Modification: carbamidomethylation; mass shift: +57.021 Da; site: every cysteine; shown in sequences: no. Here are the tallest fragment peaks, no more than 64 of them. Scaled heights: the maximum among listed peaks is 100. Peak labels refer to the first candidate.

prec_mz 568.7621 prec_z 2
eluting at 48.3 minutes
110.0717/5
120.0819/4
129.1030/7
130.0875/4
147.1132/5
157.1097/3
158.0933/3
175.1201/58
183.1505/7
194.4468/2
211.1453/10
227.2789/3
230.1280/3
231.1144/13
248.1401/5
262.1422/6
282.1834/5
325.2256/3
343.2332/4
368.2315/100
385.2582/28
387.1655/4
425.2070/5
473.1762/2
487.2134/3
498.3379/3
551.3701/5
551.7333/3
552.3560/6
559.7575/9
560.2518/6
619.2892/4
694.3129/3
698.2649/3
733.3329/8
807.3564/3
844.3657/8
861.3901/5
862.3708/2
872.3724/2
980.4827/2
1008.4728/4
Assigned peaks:
  110.0717 immonium H
  120.0819 immonium F
  129.1030 y1-H2O+
  130.0875 y1-NH3+
  147.1132 y1+
  248.1401 a2+
  262.1422 y2+
  387.1655 b3-NH3+
  425.2070 y3+
  559.7575 prec-H2O++
  560.2518 prec-NH3++
  619.2892 y5+
  694.3129 b6-H2O+
  733.3329 y6+
  844.3657 y7-NH3+
  861.3901 y7+
Best hit: QFQNGHYDK
Chance of being right: 99%
Modifications: none
Calculated monoisotopic mass: 1135.5047 Da
Matched intensity: 24%
Bonds covered: 6 of 8
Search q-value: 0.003
Precursor neutral mass: 1135.510 Da
Residues the ladder does not order: Q1-F2, G5-H6

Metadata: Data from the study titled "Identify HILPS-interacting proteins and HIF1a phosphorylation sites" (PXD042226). The origin of the sample is Homo sapiens. Digestion was done with trypsin. Measured on Q Exactive (HCD).